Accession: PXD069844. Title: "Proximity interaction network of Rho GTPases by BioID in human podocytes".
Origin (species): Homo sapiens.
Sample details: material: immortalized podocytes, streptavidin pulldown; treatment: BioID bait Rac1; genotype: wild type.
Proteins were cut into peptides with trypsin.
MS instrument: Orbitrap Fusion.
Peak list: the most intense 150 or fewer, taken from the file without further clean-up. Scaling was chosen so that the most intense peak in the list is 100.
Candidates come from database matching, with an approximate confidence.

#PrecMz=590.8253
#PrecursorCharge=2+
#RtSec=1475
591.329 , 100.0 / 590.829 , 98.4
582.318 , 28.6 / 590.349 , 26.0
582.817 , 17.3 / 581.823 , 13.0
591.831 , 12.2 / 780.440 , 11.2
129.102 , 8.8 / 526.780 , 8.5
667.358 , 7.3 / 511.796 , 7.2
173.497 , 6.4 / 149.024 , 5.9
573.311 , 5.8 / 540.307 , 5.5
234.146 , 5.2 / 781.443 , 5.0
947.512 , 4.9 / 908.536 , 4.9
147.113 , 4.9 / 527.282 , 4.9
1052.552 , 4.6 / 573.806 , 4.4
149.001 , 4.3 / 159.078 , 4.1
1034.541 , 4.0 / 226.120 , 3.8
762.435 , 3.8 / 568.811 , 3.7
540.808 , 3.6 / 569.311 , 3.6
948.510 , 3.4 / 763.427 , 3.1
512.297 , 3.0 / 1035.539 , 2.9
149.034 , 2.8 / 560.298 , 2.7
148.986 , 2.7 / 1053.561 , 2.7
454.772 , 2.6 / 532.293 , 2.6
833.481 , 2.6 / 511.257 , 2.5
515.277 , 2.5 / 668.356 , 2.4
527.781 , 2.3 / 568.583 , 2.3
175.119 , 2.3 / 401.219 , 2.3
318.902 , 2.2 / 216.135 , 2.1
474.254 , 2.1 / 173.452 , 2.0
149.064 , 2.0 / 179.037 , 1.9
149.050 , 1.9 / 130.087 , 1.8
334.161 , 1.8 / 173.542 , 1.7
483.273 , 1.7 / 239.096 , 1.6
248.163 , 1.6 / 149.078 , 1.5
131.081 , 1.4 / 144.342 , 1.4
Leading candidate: TGNKIRYNSK
Probability: 99%
Chemical formula: C50H85N17O16 | Error: +0.0 ppm | Intensity explained: 75% | Cleavages seen: 9 of 9 | Precursor neutral mass: 1179.636 Da | Stretches of unproven order: none
Identified fragments: 129.102 y1-H2O+, 130.087 y1-NH3+, 131.081 a2+, 147.113 y1+, 159.078 b2+, 216.135 y2-H2O+, 234.146 y2+, 401.219 b4+, 454.772 y7++, 474.254 b8++, 511.257 y4+, 511.796 y8++, 512.297 y8++ isotope, 540.307 y9++, 540.808 y9++ isotope, 581.823 precursor-H2O++, 582.318 precursor-NH3++, 582.817 precursor-NH3++ isotope, 590.829 precursor++, 591.329 precursor++ isotope, 591.831 precursor++ 2nd isotope, 667.358 y5+, 668.356 y5+ isotope, 762.435 y6-H2O+, 763.427 y6-NH3+, 780.440 y6+, 781.443 y6+ isotope, 833.481 b7+, 908.536 y7+, 947.512 b8+, 948.510 b8+ isotope, 1034.541 b9+, 1035.539 b9+ isotope